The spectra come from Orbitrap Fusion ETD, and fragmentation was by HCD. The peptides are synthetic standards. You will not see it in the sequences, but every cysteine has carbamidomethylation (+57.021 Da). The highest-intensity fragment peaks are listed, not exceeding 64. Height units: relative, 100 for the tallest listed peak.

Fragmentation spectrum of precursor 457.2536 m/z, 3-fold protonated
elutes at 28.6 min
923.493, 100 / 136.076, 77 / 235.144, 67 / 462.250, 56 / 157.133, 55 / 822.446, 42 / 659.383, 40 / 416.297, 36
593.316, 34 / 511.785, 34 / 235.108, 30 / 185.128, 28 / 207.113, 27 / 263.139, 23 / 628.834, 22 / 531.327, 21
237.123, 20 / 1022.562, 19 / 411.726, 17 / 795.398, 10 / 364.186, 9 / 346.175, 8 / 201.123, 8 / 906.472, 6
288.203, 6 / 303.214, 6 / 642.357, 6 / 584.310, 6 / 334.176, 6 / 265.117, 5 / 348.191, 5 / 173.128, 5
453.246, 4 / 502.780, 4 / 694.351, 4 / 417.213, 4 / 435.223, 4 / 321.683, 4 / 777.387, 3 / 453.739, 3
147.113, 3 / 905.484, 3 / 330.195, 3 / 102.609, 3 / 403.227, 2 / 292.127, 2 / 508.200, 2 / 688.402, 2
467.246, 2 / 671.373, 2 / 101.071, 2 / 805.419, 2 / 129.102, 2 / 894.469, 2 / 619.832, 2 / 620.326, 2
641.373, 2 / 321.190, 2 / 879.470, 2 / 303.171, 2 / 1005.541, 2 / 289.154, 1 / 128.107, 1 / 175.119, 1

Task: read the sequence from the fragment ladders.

The precursor ion (m/z 457.2536, charge 3+) has a neutral mass of 1368.739 Da.

y series, read from the C-terminus, beginning at water plus a proton (19.018):
y1 147.113: +128.095 = K
y2 303.214: +156.101 = R
y3 416.297: +113.083 = L/I
y4 531.327: +115.030 = D
y5 659.383: +128.056 = Q
y6 822.446: +163.063 = Y
y7 923.493: +101.047 = T
y8 1022.562: +99.069 = V
The last y ion falls 347.18 short of MH+, which corresponds to an open gap

The b series goes from the N-terminus, and its starting value is a proton (1.007):
b2 185.128: +184.121 = a gap that could be A + L/I
b3 348.191: +163.063 = Y

What the steps support is (184.121 Da)YVTYQDLRK; they leave the rest open. I and L are not distinguished.

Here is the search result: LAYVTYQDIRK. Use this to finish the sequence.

- LA: calculated 184.121, observed 184.121
The peptide's calculated mass is 1368.740 Da.

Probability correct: 0.99
Peak identities: 147.113 = y1 +K, 303.214 = y2 +R, 416.297 = y3 +I, 531.327 = y4 +D, 659.383 = y5 +Q, 330.195 = y5^2+, 822.446 = y6 +Y, 411.726 = y6^2+, 923.493 = y7 +T, 462.250 = y7^2+, 1022.562 = y8 +V, 511.785 = y8^2+, 593.316 = y9^2+ +Y, 628.834 = y10^2+ +A, 185.128 = b2 +LA, 348.191 = b3 +Y, 129.102 = y1-18, 641.373 = y5-18, 642.357 = y5-17, 321.190 = y5-18^2+, 321.683 = y5-17^2+, 805.419 = y6-17, 905.484 = y7-18, 906.472 = y7-17, 453.246 = y7-18^2+, 453.739 = y7-17^2+, 1005.541 = y8-17, 502.780 = y8-18^2+, 584.310 = y9-18^2+, 619.832 = y10-18^2+, 620.326 = y10-17^2+, 157.133 = a2, 173.128 = VT-28 internal, 201.123 = VT internal, 207.113 = AY-28 internal, 235.108 = AY internal, 235.144 = YV-28 internal, 237.123 = TY-28 internal, 263.139 = YV internal, 265.117 = TY internal, 292.127 = YQ internal, 334.176 = AYV internal, 346.175 = YVT-18 internal, 364.186 = YVT internal, 435.223 = AYVT internal, 508.200 = TYQD internal, 101.071 = imm. Q, 136.076 = imm. Y